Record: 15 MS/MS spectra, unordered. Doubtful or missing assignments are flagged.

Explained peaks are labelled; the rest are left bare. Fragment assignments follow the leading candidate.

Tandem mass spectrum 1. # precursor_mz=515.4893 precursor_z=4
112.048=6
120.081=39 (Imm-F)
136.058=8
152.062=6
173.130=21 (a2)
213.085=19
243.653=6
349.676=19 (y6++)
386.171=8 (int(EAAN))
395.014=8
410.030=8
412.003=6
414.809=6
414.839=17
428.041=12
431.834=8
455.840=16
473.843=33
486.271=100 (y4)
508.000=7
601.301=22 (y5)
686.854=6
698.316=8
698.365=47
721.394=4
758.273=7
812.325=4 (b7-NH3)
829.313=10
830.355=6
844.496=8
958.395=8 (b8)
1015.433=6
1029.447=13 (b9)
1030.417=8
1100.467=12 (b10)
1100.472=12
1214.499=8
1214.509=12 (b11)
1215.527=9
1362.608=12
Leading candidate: TVTHM(+15.99)QDEAANFPDPVDR (prob. 90%)
Monoisotopic mass: 2057.9113 Da
Backbone bonds with an ion: 7 of 17
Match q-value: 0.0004
From protein: RNA polymerase-binding transcription factor DksA (dksA, P0ABS3)
Taxon: Escherichia coli

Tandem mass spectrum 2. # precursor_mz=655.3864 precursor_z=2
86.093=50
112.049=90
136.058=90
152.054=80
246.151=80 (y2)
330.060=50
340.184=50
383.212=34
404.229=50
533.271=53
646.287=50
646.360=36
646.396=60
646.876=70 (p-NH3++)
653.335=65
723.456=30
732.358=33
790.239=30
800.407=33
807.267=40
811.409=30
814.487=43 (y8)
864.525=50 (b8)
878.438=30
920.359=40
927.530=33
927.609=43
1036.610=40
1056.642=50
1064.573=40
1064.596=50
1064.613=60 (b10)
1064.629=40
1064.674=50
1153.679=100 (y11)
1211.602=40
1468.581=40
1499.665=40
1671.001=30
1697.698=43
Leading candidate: RPEIIAAIAEAR (prob. 90%)
Monoisotopic mass: 1308.7514 Da
Backbone bonds with an ion: 4 of 11
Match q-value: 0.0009
From protein: Transcription elongation factor GreA (greA, P0A6W7)
Taxon: Escherichia coli

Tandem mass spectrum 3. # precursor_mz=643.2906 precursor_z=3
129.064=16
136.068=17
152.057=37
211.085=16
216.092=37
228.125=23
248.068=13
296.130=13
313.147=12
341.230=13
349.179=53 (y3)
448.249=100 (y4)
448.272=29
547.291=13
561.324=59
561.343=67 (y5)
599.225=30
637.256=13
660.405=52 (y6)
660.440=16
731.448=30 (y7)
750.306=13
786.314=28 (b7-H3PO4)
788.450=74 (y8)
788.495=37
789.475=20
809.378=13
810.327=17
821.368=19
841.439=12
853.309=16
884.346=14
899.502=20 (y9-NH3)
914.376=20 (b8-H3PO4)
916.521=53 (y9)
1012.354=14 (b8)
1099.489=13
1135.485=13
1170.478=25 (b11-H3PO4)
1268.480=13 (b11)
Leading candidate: S(+79.97)QEGESWQQGAVLVSSR (prob. 85%) or SQEGES(+79.97)WQQGAVLVSSR (prob. 15%)
Monoisotopic mass: 1926.8473 Da
Backbone bonds with an ion: 7 of 16
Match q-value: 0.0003
From protein: Sulfur carrier protein FdhD (fdhD, Q8X8B5)
Taxon: Escherichia coli

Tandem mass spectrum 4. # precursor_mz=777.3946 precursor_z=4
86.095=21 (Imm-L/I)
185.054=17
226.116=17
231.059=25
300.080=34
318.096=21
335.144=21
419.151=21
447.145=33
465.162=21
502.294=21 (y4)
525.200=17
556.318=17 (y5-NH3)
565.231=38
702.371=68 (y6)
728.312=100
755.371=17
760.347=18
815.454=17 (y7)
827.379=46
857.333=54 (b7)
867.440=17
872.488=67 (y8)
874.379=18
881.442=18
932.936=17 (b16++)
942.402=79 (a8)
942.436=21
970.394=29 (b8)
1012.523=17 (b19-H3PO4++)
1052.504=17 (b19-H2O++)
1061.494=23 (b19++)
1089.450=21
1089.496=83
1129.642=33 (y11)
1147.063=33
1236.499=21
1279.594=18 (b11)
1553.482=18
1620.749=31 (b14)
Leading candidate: VDRS(+79.97)FGDIPLVHGM(+15.99)PFISGIGIEALQNK (prob. 90%)
Monoisotopic mass: 3105.5359 Da
Backbone bonds with an ion: 11 of 27
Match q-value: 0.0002
From protein: PTS system galactitol-specific EIIB component (gatB, P37188)
Taxon: Escherichia coli

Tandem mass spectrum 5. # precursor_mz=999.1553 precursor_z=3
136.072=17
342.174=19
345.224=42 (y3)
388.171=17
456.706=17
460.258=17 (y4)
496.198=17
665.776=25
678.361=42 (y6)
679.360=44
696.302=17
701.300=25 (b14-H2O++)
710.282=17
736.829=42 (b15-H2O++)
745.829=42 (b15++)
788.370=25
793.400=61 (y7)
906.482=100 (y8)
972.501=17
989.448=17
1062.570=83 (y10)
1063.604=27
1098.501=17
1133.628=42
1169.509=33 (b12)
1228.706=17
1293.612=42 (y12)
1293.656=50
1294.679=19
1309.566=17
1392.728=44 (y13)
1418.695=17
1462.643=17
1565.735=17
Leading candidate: APAM(+15.99)MAGHSLGEYSALVC(+57.02)AGVIDFADAVR (prob. 50%) or APAMM(+15.99)AGHSLGEYSALVC(+57.02)AGVIDFADAVR (prob. 40%)
From protein: Malonyl CoA-acyl carrier protein transacylase (fabD, Q8X8I7)
Taxon: Escherichia coli

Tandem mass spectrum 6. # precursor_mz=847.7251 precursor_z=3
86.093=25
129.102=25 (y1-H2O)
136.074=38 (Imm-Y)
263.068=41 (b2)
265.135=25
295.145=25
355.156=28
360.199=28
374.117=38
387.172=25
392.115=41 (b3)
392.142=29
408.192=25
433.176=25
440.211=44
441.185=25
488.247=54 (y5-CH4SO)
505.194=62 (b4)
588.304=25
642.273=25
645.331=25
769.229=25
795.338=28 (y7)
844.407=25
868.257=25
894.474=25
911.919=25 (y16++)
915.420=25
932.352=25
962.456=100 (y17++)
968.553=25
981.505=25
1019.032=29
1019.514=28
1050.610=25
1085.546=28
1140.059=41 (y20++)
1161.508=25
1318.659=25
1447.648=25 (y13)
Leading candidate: DM(+15.99)EILTYVLEGTVEHQDSM(+15.99)GNK (prob. 90%)
Monoisotopic mass: 2540.1411 Da
Backbone bonds with an ion: 7 of 21
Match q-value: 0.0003
From protein: Quercetin 2,3-dioxygenase (yhhW, P58116)
Taxon: Escherichia coli

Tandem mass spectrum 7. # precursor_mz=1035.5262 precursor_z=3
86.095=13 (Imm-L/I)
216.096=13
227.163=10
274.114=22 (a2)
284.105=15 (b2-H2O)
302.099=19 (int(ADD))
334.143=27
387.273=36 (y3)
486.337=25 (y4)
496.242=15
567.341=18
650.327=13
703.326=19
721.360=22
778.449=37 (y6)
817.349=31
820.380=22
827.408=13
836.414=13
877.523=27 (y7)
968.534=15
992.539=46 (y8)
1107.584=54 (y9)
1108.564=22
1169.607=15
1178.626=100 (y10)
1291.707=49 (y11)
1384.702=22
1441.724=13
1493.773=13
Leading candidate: DWQPEVKLDLDTASSQLADDVYEVVLR (prob. 90%)
Monoisotopic mass: 3103.5350 Da
Backbone bonds with an ion: 8 of 26
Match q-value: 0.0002
From protein: Protein-export protein SecB (secB, P0AG88)
Taxon: Escherichia coli

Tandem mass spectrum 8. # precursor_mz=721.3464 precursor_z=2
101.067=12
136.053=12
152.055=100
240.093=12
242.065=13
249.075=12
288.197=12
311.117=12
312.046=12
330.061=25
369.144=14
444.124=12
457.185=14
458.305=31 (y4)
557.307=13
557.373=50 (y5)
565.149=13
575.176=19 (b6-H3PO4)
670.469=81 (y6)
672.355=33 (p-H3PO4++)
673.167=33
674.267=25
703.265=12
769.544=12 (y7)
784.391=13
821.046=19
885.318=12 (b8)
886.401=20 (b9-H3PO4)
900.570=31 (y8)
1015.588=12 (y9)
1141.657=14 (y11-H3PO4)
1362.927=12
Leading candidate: DSGS(+79.97)DMVLVGLLR (prob. 50%) or DS(+79.97)GSDMVLVGLLR (prob. 50%)
From protein: Hypoxanthine phosphoribosyltransferase (hpt, P0A9M2)
Taxon: Escherichia coli

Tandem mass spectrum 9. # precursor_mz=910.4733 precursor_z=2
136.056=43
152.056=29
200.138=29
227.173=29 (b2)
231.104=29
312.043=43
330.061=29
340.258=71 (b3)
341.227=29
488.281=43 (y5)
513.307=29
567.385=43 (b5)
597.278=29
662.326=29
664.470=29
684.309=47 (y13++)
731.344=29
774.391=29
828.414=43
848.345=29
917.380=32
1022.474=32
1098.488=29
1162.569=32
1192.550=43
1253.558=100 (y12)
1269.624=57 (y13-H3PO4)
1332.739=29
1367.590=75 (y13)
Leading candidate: ILLINPTDS(+79.97)DAVGNAVK (prob. 50%) or ILLINPT(+79.97)DSDAVGNAVK (prob. 40%)
From protein: Ribose import binding protein RbsB (rbsB, P02925)
Taxon: Escherichia coli

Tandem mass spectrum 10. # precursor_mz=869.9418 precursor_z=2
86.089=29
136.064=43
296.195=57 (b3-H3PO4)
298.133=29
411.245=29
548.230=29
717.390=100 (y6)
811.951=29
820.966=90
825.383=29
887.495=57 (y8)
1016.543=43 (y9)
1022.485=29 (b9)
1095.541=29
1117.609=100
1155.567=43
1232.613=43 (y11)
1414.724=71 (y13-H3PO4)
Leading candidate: ILS(+79.97)IDTEGLTAEQIR (prob. 90%)
Monoisotopic mass: 1737.8550 Da
Backbone bonds with an ion: 4 of 14
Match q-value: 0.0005
From protein: Putative selenoprotein YdfZ (ydfZ, P64465)
Taxon: Escherichia coli

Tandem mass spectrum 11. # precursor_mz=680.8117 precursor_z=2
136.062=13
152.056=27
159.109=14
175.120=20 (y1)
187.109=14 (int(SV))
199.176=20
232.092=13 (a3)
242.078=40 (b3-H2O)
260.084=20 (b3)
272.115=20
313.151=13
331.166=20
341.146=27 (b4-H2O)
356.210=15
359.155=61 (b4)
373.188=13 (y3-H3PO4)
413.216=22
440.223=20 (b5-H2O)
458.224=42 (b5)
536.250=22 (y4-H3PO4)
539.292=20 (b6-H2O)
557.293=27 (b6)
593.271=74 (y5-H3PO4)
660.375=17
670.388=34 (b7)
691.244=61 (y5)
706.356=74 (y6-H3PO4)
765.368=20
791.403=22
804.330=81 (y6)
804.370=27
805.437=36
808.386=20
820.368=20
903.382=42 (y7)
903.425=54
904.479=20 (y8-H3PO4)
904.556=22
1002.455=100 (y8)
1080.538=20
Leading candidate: DGSVVVLGYT(+79.97)DR (prob. 98%)
Monoisotopic mass: 1359.6072 Da
Backbone bonds with an ion: 6 of 11
From protein: Outer membrane protein A (ompA, P0A911)
Taxon: Escherichia coli

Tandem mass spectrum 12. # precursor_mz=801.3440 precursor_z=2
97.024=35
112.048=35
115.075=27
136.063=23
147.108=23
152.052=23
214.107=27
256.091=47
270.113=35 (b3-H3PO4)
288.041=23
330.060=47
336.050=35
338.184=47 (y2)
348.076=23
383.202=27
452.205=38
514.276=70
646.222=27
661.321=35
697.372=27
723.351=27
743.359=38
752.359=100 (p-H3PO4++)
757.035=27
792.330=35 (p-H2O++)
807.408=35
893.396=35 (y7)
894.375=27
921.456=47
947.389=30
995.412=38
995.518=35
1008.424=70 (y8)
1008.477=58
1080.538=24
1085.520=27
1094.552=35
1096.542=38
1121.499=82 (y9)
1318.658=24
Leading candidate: S(+79.97)AELLDTMAHDYR (prob. 90%)
Monoisotopic mass: 1600.6593 Da
Backbone bonds with an ion: 4 of 12
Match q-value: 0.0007
From protein: Z-ring associated protein G (zapG, P0ADW5)
Taxon: Escherichia coli

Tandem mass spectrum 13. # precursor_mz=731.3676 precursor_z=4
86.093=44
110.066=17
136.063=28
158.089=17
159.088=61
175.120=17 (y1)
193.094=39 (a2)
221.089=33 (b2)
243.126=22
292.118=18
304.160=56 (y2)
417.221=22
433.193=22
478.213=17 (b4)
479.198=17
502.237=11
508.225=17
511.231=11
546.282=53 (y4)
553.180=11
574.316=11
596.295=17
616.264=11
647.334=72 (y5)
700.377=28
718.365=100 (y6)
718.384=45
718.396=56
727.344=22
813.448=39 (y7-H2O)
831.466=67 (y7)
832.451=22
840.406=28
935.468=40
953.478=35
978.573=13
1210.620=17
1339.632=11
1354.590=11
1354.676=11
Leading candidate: GYAWLDTGTHQSLIEASNFIATIEER (prob. 90%)
Monoisotopic mass: 2921.4196 Da
Backbone bonds with an ion: 8 of 25
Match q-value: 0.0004
From protein: Glucose-1-phosphate thymidylyltransferase 1 (rfbA, P37744)
Taxon: Escherichia coli

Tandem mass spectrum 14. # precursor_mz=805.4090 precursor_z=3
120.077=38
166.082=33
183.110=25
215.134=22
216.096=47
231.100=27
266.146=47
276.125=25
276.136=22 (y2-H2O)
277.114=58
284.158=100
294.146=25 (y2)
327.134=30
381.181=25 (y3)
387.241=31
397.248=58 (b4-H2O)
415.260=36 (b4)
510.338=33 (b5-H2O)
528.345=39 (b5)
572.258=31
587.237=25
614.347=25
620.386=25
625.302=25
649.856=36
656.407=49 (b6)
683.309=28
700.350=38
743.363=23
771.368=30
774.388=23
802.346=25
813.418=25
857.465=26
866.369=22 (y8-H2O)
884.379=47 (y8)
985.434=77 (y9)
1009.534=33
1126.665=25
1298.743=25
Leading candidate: VTTIIQGGTSSVTALTGSTEESQF (prob. 90%)
Monoisotopic mass: 2413.1860 Da
Backbone bonds with an ion: 7 of 23
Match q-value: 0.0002
From protein: Isocitrate lyase (aceA, P0A9G6)
Taxon: Escherichia coli

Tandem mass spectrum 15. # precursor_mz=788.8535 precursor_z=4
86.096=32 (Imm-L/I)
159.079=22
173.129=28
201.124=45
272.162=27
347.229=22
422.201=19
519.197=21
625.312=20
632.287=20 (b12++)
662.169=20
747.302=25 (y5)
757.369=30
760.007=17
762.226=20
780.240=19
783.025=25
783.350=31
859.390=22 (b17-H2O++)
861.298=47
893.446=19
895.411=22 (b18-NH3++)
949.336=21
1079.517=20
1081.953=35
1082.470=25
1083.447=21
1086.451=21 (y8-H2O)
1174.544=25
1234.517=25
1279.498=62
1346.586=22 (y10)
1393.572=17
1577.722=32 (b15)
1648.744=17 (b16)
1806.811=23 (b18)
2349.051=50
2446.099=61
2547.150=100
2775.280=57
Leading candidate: HM(+15.99)TADAAAHEVIEGQASALEELDDEY(+79.97)LK (prob. 60%)

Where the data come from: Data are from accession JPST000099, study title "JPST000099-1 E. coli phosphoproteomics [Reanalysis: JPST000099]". Sample origin: Escherichia coli. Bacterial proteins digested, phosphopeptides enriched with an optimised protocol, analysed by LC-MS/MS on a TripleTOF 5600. Digestion protease: trypsin. Spectra from TripleTOF 5600.